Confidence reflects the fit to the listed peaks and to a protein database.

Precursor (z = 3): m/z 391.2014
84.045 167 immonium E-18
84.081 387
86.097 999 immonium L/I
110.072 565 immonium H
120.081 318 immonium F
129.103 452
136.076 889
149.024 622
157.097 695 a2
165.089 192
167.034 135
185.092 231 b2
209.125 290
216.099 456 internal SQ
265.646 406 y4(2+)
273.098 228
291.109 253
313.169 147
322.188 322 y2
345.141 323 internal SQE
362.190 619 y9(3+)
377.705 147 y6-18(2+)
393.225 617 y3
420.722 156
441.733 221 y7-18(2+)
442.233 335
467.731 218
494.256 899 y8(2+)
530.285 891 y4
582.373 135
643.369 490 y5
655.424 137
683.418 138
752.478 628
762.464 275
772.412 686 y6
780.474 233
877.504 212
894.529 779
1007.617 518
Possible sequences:
1. SPSQEIHARF: confident, 99%
Formula: C51H78N16O16
Calculated monoisotopic mass: 1170.5782 Da
Mass error: +3.6 ppm
Bonds covered: 7 of 9
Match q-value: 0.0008
From protein: Tissue-type plasminogen activator (PLAT, P00750)
Species: Homo sapiens

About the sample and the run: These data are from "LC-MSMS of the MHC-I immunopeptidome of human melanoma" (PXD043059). Species: Homo sapiens. Recorded for this sample: extract: MHC class I immunoprecipitated peptides. The peptides under study were measured in the absence of a protease digestion step. Instrument for these spectra: orbitrap.